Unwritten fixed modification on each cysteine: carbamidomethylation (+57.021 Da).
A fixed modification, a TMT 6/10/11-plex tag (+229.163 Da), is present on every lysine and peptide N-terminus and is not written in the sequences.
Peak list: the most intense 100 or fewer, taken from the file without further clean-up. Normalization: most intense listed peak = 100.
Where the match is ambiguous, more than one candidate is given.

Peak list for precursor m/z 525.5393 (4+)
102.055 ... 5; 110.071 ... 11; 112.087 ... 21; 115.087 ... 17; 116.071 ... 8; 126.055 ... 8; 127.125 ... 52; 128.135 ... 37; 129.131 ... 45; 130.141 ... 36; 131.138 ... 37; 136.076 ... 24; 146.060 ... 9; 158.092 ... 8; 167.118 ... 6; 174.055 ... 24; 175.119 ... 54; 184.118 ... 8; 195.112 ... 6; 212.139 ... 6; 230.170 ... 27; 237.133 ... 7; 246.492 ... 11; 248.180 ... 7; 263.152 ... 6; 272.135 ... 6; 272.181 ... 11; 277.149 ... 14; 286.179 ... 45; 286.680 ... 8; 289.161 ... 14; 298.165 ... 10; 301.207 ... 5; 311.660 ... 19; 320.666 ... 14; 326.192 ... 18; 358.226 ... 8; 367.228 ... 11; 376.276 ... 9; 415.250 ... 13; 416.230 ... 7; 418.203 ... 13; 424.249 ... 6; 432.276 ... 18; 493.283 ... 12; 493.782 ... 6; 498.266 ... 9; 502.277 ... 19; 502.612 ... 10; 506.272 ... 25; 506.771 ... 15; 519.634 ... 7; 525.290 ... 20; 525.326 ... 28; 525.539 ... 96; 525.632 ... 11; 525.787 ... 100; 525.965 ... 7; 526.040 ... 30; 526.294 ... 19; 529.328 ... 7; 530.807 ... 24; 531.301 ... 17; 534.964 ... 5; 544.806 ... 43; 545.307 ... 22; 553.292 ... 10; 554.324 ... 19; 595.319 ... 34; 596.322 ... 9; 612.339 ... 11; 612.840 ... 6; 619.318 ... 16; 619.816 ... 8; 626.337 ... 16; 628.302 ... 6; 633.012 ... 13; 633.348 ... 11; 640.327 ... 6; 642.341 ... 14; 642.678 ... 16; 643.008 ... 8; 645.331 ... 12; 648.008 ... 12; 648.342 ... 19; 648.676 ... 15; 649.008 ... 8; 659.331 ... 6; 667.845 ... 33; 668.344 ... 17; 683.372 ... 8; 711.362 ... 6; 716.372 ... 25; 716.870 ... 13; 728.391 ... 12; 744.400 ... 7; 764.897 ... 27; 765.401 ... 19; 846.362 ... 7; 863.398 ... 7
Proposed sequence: AGGRPPPPEYPRPPPER [very strong]
Mods: only the fixed ones
Molecular formula: C92[13C]4H148N27[15N]O25
Theoretical neutral mass: 2098.1275 Da
Mass error: +0.3 ppm
Intensity explained: 68%
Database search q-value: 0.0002
Taxon: Gallus gallus
Measured neutral mass: 2098.128 Da
Residues the ladder does not order: P8-E9, P11-R12, P14-E16
Interpreted peaks: 175.119 is y1+ | 498.266 is y4+ | 595.319 is y5+ | 298.165 is y5++ | 506.272 is y8++ | 619.318 is y10++ | 667.845 is y11++ | 716.372 is y12++ | 764.897 is y13++ | 301.207 is b1+ | 358.226 is b2+ | 415.250 is b3+ | 286.179 is b4++ | 544.806 is b9++ | 626.337 is b10++ | 502.277 is b12+++ | 642.341 is b16+++ | 158.092 is y1-NH3+ | 289.161 is y5-H2O++ | 416.230 is y7-NH3++ | 659.331 is y11-NH3++ | 554.324 is b4-NH3+ | 326.192 is b5-NH3++ | 744.400 is b12-NH3++ | 525.539 is parent++++ | 167.118 is int PP-CO | 195.112 is int PP | 102.055 is imm(E) | 112.087 is imm(R-NH3) | 136.076 is imm(Y) | 230.170 is intact tag | 127.125 is reporter ion | 128.135 is reporter ion | 129.131 is reporter ion | 130.141 is reporter ion | 131.138 is reporter ion | 286.680 is b4++ isotope | 502.612 is b12+++ isotope | 506.771 is y8++ isotope | 525.787 is parent++++ isotope | 526.040 is parent++++ 2nd isotope | 526.294 is parent++++ 3rd isotope | 545.307 is b9++ isotope | 596.322 is y5+ isotope | 619.816 is y10++ isotope | 642.678 is b16+++ isotope | 643.008 is b16+++ 2nd isotope | 668.344 is y11++ isotope | 716.870 is y12++ isotope | 765.401 is y13++ isotope

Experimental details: Source organism: Gallus gallus. Conditions of this sample: strain: specific-pathogen-free chicken; material: bursa of Fabricius; fraction: 5. Protein cleavage by trypsin. Fragmentation by HCD; spectra measured on Q Exactive Plus.